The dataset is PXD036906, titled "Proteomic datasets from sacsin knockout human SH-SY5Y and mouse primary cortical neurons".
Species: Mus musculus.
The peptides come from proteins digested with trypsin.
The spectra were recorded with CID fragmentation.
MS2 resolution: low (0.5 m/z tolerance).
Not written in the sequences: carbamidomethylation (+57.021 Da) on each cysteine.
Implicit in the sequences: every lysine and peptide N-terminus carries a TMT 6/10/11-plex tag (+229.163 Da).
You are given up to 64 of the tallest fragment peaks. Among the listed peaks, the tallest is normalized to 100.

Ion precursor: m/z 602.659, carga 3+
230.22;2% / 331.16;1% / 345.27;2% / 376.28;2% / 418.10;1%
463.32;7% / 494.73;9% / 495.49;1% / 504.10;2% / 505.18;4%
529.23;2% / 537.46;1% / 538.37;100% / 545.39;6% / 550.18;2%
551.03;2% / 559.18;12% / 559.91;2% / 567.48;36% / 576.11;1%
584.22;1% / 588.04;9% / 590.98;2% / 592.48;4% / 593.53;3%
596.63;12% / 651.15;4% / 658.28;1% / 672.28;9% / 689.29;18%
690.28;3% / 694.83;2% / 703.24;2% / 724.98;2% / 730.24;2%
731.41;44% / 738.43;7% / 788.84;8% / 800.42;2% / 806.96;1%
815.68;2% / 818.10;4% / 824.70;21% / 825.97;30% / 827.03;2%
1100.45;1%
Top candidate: TSSPETREPESK (prob. 99%)
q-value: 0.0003; Protein match: Symplekin (Sympk, Q80X82); Residues: 1274-1285; Measured neutral mass: 1804.955 Da
Ion assignments: 463.32 is y2+ | 494.73 is b7++ | 505.18 is b3+ | 529.23 is y7-H2O++ | 538.37 is y7++ | 559.18 is b8++ | 592.48 is y3+ | 596.63 is precursor-H2O+++ | 651.15 is y9++ | 672.28 is b10++ or y4-NH3+ | 689.29 is y4+ | 690.28 is y4+ M+1 | 694.83 is y10++ | 731.41 is b5+ | 738.43 is y11++